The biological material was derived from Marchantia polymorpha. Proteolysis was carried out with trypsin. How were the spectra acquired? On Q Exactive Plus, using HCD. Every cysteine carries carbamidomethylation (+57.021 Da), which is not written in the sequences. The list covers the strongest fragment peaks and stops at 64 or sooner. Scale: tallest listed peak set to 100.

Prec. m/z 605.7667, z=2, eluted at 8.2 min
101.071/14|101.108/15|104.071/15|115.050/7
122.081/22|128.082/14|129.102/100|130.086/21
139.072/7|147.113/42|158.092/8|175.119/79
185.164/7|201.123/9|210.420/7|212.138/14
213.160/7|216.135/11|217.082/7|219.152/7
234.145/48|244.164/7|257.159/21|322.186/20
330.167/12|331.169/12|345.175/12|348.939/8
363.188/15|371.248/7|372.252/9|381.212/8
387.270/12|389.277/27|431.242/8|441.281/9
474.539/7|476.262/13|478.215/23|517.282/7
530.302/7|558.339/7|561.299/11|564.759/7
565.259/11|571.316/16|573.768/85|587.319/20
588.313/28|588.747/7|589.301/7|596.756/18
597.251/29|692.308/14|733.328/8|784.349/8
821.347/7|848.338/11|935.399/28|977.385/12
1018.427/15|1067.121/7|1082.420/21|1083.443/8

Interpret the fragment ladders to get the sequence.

Precursor (2+) at m/z 605.7667: neutral mass 1209.519 Da.

The y ladder begins at 19.018 (water plus a proton) and is read from the C-terminus:
y1 147.113: +128.095 = K
y2 234.145: +87.032 = S
y3 363.188: +129.043 = E
y4 478.215: +115.027 = D
y6 692.308: +214.093 = tentatively D + V, order unknown
y7 821.347: +129.039 = E
y8 935.399: +114.052 = N
y9 1082.420: +147.021 = M(+15.99)
Beyond the last y ion, up to the whole peptide (MH+): 128.11 = K

From a start of one proton (1.007), the b ions read from the N-terminal end:
b? 733.328: +732.321 = a stretch that the mass alone does not identify
b? 848.338: +115.010 = D
b? 977.385: +129.047 = E
(MH+ - H2O) less the final b ion: 215.13 = tentatively K + S, order unknown

That gives KM(ox)NE<214.093>DESK; these steps do not settle the rest.

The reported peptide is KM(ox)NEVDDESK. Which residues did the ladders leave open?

214.093 Da is VD, whose residues add up to 214.095.
Calculated mass 1209.518 Da; observed 1209.519 Da.

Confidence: 99%
Assignments:
y1 147.113
y2 234.145
y3 363.188
y4 478.215
y6 692.308
y7 821.347
y8 935.399
y9 1082.420
b6 733.328
b7 848.338
b8 977.385
y1-H2O 129.102
y1-NH3 130.086
y2-H2O 216.135
y3-H2O 345.175
y9-CH4SO 1018.427
b2-CH4SO 212.138
b7-CH4SO 784.349
a1 101.108
prec-CH4SO++ 573.768
prec-H2O++ 596.756
prec-NH3++ 597.251